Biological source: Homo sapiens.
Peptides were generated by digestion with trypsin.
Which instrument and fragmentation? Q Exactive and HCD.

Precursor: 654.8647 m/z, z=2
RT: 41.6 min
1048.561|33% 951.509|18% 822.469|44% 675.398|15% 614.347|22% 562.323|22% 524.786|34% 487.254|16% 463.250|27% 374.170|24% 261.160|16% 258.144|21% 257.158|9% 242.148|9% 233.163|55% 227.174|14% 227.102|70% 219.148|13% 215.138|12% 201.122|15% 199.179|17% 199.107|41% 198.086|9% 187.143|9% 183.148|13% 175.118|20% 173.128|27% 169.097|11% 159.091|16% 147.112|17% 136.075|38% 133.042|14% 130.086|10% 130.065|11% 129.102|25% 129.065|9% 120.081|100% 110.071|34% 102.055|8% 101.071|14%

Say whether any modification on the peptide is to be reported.
Modifications to report: none.

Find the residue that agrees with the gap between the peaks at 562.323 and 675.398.
Peak-to-peak difference 113.075; matches leucine or isoleucine (L/I), residue mass 113.084.

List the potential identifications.
FLPEFLVSTQK (0.99)

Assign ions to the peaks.
  120.081 immonium F
  227.102 int PE
  233.163 a2
  822.469 y7
  199.107 int PE-CO
  524.786 y9(2+)
  1048.561 y9
  463.250 y4
  129.102 y1-H2O
  374.170 int PEF
  562.323 y5
  258.144 y2-NH3
  951.509 y8
  147.112 y1
  487.254 b4
  261.160 b2
  675.398 y6
  101.071 immonium Q
  130.086 y1-NH3
  257.158 y2-H2O
  102.055 immonium E

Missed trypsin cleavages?
Zero missed sites.